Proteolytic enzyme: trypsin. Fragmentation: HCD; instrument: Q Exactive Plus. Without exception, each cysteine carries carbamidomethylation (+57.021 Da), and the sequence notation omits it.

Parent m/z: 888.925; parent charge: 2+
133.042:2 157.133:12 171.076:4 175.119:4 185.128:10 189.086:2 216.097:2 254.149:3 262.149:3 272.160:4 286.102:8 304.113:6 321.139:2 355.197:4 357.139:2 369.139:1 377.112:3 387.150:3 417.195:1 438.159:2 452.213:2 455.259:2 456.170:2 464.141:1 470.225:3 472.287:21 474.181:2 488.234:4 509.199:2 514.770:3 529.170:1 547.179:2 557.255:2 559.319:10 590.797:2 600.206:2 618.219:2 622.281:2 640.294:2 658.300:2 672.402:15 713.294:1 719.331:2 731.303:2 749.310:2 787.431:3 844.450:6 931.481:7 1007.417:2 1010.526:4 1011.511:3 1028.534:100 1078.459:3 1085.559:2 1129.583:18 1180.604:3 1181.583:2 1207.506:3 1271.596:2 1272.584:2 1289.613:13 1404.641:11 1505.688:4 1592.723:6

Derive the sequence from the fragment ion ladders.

Precursor at m/z 888.925 and 2+, hence neutral mass 1775.835 Da.

From a start of water plus a proton (19.018), the y ions read from the C-terminal end:
y1 175.119: +156.101 = R
y2 262.149: +87.030 = S
y4 472.287: +210.138 = a gap, perhaps L/I + P
y5 559.319: +87.032 = S
y6 672.402: +113.083 = L/I
y7 787.431: +115.029 = D
y8 844.450: +57.019 = G
y9 931.481: +87.031 = S
y10 1028.534: +97.053 = P
y11 1129.583: +101.049 = T
y12 1289.613: +160.030 = C(+57.02)
y13 1404.641: +115.028 = D
y14 1505.688: +101.047 = T
y15 1592.723: +87.035 = S
MH+ exceeds the last y ion by 184.12, corresponding to a gap, perhaps A + L/I

From a start of one proton (1.007), the b ions read from the N-terminal end:
b2 185.128: +184.121 = a gap, perhaps A + L/I
b3 272.160: +87.032 = S
b5 488.234: +216.074 = a gap, perhaps D + T, or E + S
b7 749.310: +261.076 = a gap, perhaps C(+57.02) + T, or M(+15.99) + N

Putting the steps together: [184.121]STDCTPSGDLS[210.138]SR. This is not a full sequence. I and L are not distinguished.

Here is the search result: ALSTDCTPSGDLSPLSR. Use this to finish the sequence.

- AL: calculated 184.121, observed 184.121
- PL: calculated 210.137, observed 210.138
Peptide mass: 1775.836 Da (calculated).

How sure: 99%
Peaks accounted for:
mz,ion
133.042,immonium C(cam)
157.133,a2
171.076,int ST-18
175.119,y1
185.128,b2
189.086,int ST
254.149,b3-18
262.149,y2
272.160,b3
286.102,int STD-18
304.113,int STD
355.197,b4-18
357.139,int PSGD
377.112,int TDC
417.195,int LSTD
455.259,y4-17
464.141,int STDC
470.225,b5-18
472.287,y4
488.234,b5
514.770,y10^2
557.255,int PSGDLS
559.319,y5
672.402,y6
731.303,b7-18
749.310,b7
787.431,y7
844.450,y8
931.481,y9
1010.526,y10-18
1011.511,y10-17
1028.534,y10
1129.583,y11
1271.596,y12-18
1272.584,y12-17
1289.613,y12
1404.641,y13
1505.688,y14
1592.723,y15